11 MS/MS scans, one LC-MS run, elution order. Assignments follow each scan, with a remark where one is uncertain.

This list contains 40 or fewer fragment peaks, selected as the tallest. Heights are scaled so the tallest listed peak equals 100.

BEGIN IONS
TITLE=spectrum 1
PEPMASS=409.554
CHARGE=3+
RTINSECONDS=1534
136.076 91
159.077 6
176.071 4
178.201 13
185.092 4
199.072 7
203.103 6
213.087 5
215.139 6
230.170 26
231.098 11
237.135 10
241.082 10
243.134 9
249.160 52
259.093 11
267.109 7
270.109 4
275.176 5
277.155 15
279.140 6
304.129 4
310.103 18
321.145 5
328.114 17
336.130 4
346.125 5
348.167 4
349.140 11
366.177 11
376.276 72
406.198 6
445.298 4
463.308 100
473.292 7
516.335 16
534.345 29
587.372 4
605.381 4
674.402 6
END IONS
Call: YIEESAASK[TMT6plex]
ID confidence: secure
Share of listed intensity explained: 79%
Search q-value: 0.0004
Order not fixed by the main ion series: Y1-I2, E4-S5
Annotation:
136.076  immonium Y
159.077  internal SA
215.139  internal IE-CO
230.170  intact tag
231.098  internal EE-CO
241.082  internal EE-H2O
243.134  internal IE
249.160  a2
259.093  internal EE
277.155  b2
328.114  internal EES-H2O
346.125  internal EES
376.276  y1
406.198  b3
445.298  y2-H2O
463.308  y2
516.335  y3-H2O
534.345  y3
587.372  y4-H2O
605.381  y4
674.402  y5-H2O

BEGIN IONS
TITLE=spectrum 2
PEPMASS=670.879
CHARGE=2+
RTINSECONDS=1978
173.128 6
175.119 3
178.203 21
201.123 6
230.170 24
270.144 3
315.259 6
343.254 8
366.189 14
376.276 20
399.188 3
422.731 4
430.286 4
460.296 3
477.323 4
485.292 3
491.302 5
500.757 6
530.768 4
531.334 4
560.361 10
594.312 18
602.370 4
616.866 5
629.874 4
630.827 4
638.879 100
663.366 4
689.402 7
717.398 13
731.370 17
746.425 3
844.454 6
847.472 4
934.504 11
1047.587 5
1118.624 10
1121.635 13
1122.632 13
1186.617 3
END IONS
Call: [TMT6plex]-LSTADM[Oxidation]TK[TMT6plex]
ID confidence: secure
Share of listed intensity explained: 55%
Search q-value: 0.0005
Order not fixed by the main ion series: none
Annotation:
230.170  intact tag
315.259  a1
343.254  b1
376.276  y1
430.286  b2
460.296  y2-NH3
477.323  y2
531.334  b3
560.361  y3-CH4SO
602.370  b4
638.879  precursor-CH4SO^2+
689.402  a5
717.398  b5
746.425  y5-CH4SO
847.472  y6-CH4SO
934.504  y7-CH4SO

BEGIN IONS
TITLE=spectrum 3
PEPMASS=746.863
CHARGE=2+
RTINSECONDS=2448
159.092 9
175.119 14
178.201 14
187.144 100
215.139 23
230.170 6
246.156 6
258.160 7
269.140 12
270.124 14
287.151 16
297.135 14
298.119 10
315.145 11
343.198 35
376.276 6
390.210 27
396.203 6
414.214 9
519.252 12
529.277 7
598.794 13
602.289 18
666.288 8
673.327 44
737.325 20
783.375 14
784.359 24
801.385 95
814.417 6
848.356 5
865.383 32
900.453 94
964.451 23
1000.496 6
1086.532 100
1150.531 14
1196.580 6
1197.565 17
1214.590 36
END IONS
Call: TIQWVQAM[Oxidation]EGSAR
ID confidence: secure
Share of listed intensity explained: 78%
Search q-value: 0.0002
Order not fixed by the main ion series: T1-I2, G10-S11
Annotation:
159.092  immonium W
175.119  y1
187.144  a2
215.139  b2
246.156  y2
343.198  b3
390.210  y4
414.214  internal QWV
519.252  y5
529.277  b4
602.289  y6-CH4SO
666.288  y6
673.327  y7-CH4SO
737.325  y7
801.385  y8-CH4SO
848.356  y8-NH3
865.383  y8
900.453  y9-CH4SO
964.451  y9
1086.532  y10-CH4SO
1150.531  y10
1214.590  y11-CH4SO

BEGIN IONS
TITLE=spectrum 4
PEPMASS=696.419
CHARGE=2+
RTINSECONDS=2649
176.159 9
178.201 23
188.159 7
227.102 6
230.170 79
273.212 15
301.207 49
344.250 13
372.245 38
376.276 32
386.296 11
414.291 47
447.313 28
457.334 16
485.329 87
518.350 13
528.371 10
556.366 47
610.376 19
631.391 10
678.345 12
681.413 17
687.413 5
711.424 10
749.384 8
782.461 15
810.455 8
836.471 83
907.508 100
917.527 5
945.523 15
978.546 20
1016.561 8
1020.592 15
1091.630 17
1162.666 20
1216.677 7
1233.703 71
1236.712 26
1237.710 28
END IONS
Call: [TMT6plex]-ALAPEYAK[TMT6plex]A
ID confidence: secure
Share of listed intensity explained: 52%
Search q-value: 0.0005
Order not fixed by the main ion series: K8-A9
Annotation:
227.102  internal PE
230.170  intact tag
273.212  a1
301.207  b1
386.296  a2
414.291  b2
447.313  y2
457.334  a3
485.329  b3
518.350  y3
681.413  y4
687.413  precursor-H2O^2+
711.424  b5
810.455  y5
907.508  y6
917.527  a7
945.523  b7
978.546  y7
1091.630  y8

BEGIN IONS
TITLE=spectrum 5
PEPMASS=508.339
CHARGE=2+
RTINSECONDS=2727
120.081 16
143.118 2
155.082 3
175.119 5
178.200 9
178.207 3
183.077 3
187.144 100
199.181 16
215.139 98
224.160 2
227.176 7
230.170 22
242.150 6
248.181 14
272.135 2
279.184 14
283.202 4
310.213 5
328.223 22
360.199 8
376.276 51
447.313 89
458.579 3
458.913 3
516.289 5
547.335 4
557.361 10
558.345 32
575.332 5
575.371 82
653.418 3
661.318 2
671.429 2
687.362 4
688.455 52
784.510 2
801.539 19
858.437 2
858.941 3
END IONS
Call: TLLLQAK[TMT6plex]
ID confidence: secure
Share of listed intensity explained: 84%
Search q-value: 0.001
Order not fixed by the main ion series: T1-L2
Annotation:
187.144  a2
199.181  internal LL-CO
215.139  b2
227.176  internal LL
230.170  intact tag
242.150  internal LQ
310.213  b3-H2O
328.223  b3
376.276  y1
447.313  y2
557.361  y3-H2O
558.345  y3-NH3
575.371  y3
671.429  y4-NH3
688.455  y4
784.510  y5-NH3
801.539  y5

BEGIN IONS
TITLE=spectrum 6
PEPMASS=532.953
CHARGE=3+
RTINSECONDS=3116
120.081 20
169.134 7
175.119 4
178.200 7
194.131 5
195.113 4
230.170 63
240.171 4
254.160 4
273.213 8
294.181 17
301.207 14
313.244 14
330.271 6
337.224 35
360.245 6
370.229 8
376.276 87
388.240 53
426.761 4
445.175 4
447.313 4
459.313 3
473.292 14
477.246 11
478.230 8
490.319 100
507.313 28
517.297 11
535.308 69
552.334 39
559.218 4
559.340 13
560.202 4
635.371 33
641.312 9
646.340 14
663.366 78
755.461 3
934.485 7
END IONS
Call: [TMT6plex]-ASFQPPVC[Trioxidation]NK[TMT6plex]
ID confidence: probable
Share of listed intensity explained: 79%
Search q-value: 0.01
Order not fixed by the main ion series: P5-V7
Annotation:
120.081  immonium F
195.113  internal PP
230.170  intact tag
273.213  a1
294.181  internal PPV
301.207  b1
360.245  a2
370.229  b2-H2O
376.276  y1
388.240  b2
445.175  internal PPVC[Trioxidation]
473.292  y2-NH3
490.319  y2
507.313  a3
517.297  b3-H2O
535.308  b3
559.218  internal PPVC[Trioxidation]N
635.371  a4
641.312  y3
646.340  b4-NH3
663.366  b4
934.485  y6

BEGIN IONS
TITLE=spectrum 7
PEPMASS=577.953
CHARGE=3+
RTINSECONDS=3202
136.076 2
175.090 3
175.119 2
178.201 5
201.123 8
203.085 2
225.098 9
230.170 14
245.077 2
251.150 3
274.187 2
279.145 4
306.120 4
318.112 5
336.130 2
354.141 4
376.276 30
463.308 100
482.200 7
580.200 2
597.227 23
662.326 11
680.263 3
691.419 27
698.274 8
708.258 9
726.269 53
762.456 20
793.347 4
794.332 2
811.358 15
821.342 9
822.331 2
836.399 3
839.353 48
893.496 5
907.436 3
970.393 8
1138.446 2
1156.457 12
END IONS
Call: HSEQDELMADISK[TMT6plex]
ID confidence: secure
Share of listed intensity explained: 90%
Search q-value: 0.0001
Order not fixed by the main ion series: H1-S2
Annotation:
175.090  internal MA-CO
201.123  internal IS
203.085  internal MA
225.098  b2
230.170  intact tag
245.077  internal DE
318.112  internal MAD
336.130  b3-H2O
354.141  b3
376.276  y1
463.308  y2
482.200  b4
580.200  b5-NH3
597.227  b5
691.419  y4
698.274  a6
708.258  b6-H2O
726.269  b6
762.456  y5
811.358  a7
821.342  b7-H2O
822.331  b7-NH3
839.353  b7
893.496  y6
970.393  b8
1138.446  b10-H2O
1156.457  b10

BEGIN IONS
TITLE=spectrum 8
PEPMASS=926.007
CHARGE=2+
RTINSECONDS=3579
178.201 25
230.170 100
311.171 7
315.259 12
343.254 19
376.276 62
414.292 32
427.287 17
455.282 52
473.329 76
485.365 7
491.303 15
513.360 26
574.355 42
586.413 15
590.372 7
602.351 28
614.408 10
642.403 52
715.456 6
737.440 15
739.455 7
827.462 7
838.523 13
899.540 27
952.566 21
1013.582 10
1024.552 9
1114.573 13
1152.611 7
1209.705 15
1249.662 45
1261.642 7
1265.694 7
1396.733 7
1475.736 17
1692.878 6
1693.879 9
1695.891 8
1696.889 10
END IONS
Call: [TMT6plex]-PQFPGASAEFVDK[TMT6plex]
ID confidence: secure
Share of listed intensity explained: 52%
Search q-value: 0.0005
Order not fixed by the main ion series: P1-Q2, G5-A6, S7-E9
Annotation:
230.170  intact tag
376.276  y1
427.287  a2
455.282  b2
491.303  y2
574.355  a3
590.372  y3
602.351  b3
737.440  y4
827.462  b6
1024.552  y7
1114.573  b9
1152.611  y9
1249.662  y10
1261.642  b10
1396.733  y11
1475.736  b12

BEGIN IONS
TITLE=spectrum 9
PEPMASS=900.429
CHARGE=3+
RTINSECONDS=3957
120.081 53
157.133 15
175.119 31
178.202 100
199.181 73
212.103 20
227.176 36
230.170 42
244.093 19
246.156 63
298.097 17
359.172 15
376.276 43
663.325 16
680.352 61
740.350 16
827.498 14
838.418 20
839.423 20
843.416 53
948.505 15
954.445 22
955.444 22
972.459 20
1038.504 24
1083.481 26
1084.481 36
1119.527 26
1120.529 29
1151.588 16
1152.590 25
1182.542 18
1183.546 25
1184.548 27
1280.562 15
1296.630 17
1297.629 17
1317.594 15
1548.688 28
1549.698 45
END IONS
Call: LIAEQSVHC[Carbamidomethyl]LPATC[Carbamidomethyl]FEYPNFFR
ID confidence: probable
Share of listed intensity explained: 51%
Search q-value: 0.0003
Order not fixed by the main ion series: A3-C9, P11-C14, P18-F21
Annotation:
120.081  immonium F
175.119  y1
199.181  a2
212.103  internal PN
227.176  b2
298.097  internal HC[Carbamidomethyl]
359.172  internal PNF
663.325  y5-NH3
680.352  y5
843.416  y6
954.445  y7-H2O
955.444  y7-H2O M+1
972.459  y7
1038.504  b9
1119.527  y8
1120.529  y8 M+1
1151.588  b10
1548.688  y12
1549.698  y12 M+1

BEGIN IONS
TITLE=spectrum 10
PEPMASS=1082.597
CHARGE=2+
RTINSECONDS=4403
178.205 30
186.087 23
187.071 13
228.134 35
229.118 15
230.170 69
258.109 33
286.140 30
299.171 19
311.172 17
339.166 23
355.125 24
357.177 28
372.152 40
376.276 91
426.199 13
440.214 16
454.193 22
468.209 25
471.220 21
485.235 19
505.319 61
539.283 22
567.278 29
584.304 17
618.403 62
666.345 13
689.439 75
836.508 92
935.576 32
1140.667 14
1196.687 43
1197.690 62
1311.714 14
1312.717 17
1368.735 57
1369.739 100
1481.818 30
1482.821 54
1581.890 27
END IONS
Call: LNAGEVVIGDGGFVFALEK[TMT6plex]
ID confidence: secure
Share of listed intensity explained: 75%
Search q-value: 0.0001
Order not fixed by the main ion series: L1-N2, G4-E5, G11-F13
Annotation:
186.087  internal NA
187.071  internal GE
228.134  b2
229.118  internal EV
230.170  intact tag
258.109  internal AGE
286.140  internal GEV
299.171  b3
339.166  b4-NH3
357.177  internal AGEV
372.152  internal NAGE
376.276  y1
468.209  b5-NH3
485.235  b5
505.319  y2
567.278  b6-NH3
584.304  b6
618.403  y3
666.345  b7-NH3
689.439  y4
836.508  y5
935.576  y6
1196.687  y9
1197.690  y9 M+1
1311.714  y10
1312.717  y10 M+1
1368.735  y11
1481.818  y12

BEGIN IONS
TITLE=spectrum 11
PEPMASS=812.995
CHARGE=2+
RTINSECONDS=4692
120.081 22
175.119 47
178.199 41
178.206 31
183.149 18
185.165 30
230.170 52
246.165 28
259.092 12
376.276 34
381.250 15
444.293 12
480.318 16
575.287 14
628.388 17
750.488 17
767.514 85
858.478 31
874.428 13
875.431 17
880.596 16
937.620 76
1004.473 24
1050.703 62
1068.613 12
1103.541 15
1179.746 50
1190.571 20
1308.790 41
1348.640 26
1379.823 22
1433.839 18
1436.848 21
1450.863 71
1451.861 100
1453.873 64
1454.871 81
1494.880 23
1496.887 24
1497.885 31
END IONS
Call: not identified

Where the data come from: Sampled organism(s): Mus musculus. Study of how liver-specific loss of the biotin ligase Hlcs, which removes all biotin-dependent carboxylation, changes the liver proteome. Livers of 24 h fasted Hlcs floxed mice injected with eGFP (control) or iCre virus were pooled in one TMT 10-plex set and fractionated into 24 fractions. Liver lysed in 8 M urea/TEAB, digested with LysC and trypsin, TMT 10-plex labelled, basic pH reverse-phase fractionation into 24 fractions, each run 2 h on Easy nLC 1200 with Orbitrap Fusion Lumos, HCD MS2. The sample: run type: fraction series; material: liver; genotype: Hlcs floxed; time: 24 h fasted; tmt mix: eGFP-injected control and iCre-injected Hlcs liver knockout; fraction: 4. Proteolysis was carried out with trypsin. Acquisition details: instrument Orbitrap Fusion Lumos, fragmentation HCD.